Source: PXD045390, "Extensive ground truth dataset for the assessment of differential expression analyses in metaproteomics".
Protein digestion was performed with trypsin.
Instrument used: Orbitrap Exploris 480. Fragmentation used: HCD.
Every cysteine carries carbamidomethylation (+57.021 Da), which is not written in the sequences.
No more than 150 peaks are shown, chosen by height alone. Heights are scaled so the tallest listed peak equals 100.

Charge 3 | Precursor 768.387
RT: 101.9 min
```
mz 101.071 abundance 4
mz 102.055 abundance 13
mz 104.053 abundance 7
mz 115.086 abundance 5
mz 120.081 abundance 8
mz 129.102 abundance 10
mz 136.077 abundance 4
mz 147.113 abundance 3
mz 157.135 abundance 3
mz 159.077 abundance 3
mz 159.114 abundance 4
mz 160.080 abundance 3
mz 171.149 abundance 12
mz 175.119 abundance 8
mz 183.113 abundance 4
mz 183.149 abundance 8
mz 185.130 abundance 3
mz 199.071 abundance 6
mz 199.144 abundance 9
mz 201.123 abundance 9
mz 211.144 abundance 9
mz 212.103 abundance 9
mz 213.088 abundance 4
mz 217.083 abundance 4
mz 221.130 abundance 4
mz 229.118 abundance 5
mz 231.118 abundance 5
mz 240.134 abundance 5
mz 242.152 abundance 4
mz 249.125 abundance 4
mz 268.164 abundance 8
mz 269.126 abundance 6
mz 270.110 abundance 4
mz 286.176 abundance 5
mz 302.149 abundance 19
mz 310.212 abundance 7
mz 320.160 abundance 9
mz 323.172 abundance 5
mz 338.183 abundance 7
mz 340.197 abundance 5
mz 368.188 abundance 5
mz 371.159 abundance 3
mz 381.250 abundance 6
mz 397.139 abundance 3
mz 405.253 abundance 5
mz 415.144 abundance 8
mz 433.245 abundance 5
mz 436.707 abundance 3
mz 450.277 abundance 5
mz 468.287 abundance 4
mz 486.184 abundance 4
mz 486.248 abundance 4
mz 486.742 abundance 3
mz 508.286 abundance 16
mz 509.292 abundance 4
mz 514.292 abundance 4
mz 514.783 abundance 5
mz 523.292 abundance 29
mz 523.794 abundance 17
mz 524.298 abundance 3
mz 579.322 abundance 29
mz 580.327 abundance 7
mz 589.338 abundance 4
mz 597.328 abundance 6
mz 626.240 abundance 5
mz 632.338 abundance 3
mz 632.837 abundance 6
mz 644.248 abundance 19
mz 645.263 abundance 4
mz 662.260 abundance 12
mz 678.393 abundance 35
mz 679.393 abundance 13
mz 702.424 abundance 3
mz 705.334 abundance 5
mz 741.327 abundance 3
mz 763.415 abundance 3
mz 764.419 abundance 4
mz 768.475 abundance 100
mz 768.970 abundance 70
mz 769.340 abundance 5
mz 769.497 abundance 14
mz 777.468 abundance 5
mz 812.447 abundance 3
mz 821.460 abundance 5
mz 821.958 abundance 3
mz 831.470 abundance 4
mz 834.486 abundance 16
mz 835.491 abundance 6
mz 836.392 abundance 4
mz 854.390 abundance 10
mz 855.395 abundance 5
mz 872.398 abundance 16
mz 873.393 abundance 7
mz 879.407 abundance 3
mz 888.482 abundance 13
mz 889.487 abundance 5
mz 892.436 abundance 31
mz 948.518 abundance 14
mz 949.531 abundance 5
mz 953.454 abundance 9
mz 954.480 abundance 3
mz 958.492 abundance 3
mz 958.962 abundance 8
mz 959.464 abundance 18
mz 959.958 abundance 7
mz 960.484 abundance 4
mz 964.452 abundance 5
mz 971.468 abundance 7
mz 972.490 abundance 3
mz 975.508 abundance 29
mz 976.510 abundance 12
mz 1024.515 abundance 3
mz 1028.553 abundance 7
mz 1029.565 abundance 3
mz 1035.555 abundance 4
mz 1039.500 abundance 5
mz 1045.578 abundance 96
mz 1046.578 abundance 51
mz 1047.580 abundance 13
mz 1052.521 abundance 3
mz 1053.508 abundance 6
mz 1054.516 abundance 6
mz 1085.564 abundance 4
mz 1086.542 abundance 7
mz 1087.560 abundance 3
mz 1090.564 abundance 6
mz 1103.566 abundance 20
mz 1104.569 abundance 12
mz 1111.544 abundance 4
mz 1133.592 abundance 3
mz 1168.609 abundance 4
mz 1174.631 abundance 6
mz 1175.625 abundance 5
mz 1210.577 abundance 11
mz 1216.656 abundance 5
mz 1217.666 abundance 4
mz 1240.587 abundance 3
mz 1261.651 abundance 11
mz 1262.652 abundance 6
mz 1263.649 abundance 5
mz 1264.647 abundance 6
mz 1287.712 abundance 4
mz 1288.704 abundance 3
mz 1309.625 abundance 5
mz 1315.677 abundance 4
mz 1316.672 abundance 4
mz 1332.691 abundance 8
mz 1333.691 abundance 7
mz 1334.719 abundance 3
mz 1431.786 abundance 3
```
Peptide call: ETSDAGTPLVASEPNGVVAGIYR
ID confidence: 99%
Chemical formula: C99H159N27O36
Theoretical neutral mass: 2302.1441 Da
Intensity explained: 49%
Backbone bonds with an ion: 15 of 22
Matched peaks: 102.055 (a1), 136.077 (imm(Y)), 159.077 (internal GT), 171.149 (internal VV-CO), 175.119 (y1), 183.149 (internal PL-CO), 199.071 (internal SE-H2O), 199.144 (internal VV), 211.144 (internal PL), 212.103 (internal PN), 213.088 (b2-H2O), 217.083 (internal SE), 242.152 (internal AGI), 269.126 (internal PNG), 310.212 (internal PLV), 338.183 (y2), 381.250 (internal PLVA), 415.144 (b4-H2O), 486.184 (b5-H2O), 508.286 (y4), 509.292 (y4+i), 514.783 (y10-NH3²⁺), 523.292 (y10²⁺), 523.794 (y10²⁺+i), 524.298 (y10²⁺+2i), 579.322 (y5), 580.327 (y5+i), 597.328 (internal PLVASE), 644.248 (b7-H2O), 662.260 (b7), 678.393 (y6), 679.393 (y6+i), 764.419 (y15-NH3²⁺), 777.468 (y7), 812.447 (y16-H2O²⁺), 821.460 (y16²⁺), 821.958 (y16²⁺+i), 834.486 (y8), 835.491 (y8+i), 854.390 (b9-H2O), 855.395 (b9-H2O+i), 872.398 (b9), 948.518 (y9), 953.454 (b10-H2O), 971.468 (b10), 1028.553 (y10-NH3), 1029.565 (y10-NH3+i), 1045.578 (y10), 1046.578 (y10+i), 1047.580 (y10+2i), 1087.560 (y22²⁺), 1111.544 (b12-H2O), 1174.631 (y11), 1175.625 (y11+i), 1240.587 (b13-H2O), 1261.651 (y12), 1262.652 (y12+i), 1263.649 (y12+2i), 1264.647 (y12+3i), 1315.677 (y13-NH3), 1316.672 (y13-NH3+i), 1332.691 (y13), 1333.691 (y13+i)
Likely interfering peptide: FTALQSGEIDVLSR (2+, m/z 768.41): 249.125 (b2), 320.160 (b3), 433.245 (b4), 888.482 (y8), 975.508 (y9), 1103.566 (y10), 1216.656 (y11)